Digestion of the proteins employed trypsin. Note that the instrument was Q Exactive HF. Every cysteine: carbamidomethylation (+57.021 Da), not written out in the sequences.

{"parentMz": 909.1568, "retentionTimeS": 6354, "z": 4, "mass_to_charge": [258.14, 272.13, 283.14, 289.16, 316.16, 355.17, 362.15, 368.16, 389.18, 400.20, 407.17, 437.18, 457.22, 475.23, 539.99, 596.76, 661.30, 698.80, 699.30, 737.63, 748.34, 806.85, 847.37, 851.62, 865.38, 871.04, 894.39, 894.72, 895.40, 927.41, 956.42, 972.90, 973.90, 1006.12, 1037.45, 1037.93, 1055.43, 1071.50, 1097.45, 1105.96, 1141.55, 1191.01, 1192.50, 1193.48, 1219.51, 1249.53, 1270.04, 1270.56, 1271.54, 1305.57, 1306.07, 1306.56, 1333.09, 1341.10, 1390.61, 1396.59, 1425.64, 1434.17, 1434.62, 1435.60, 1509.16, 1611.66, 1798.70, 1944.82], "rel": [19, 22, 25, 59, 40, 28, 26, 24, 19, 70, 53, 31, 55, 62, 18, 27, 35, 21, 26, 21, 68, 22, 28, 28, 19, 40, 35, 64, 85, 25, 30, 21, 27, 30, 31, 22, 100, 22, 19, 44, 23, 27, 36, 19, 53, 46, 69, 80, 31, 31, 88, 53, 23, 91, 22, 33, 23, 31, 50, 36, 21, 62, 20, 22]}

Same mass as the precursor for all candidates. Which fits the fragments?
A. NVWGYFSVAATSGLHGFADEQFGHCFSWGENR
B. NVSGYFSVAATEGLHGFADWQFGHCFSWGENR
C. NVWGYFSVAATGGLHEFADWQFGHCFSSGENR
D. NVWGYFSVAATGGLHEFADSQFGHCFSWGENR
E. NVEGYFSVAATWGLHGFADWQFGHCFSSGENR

Chosen: D (NVWGYFSVAATGGLHEFADSQFGHCFSWGENR). b and y ions matched to peaks: 21 for A, 13 for B, 19 for C, 28 for D and 5 for E.

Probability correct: 0.99
Peak labels:
* 258.14 = int(SVA)
* 272.13 = y2-NH3
* 289.16 = y2
* 368.16 = int(GYF)
* 400.20 = b3
* 407.17 = int(WGY)
* 457.22 = b4
* 475.23 = y4
* 596.76 = y9^2
* 661.30 = y5
* 698.80 = y11^2
* 699.30 = y11^2+i
* 737.63 = y18^3
* 748.34 = y6
* 894.39 = y24^3
* 894.72 = y24^3+i
* 895.40 = y7
* 927.41 = y25^3
* 956.42 = y26^3
* 972.90 = y16^2
* 1037.45 = y17^2
* 1055.43 = y8
* 1097.45 = y18-NH3^2
* 1105.96 = y18^2
* 1191.01 = y20^2
* 1192.50 = y9
* 1219.51 = y21^2
* 1249.53 = y10
* 1270.04 = y22^2
* 1305.57 = y23^2
* 1306.07 = y23^2+i
* 1341.10 = y24^2
* 1390.61 = y25^2
* 1396.59 = y11
* 1425.64 = y26-NH3^2
* 1434.62 = b26-H2O^2
* 1611.66 = y13
* 1944.82 = y16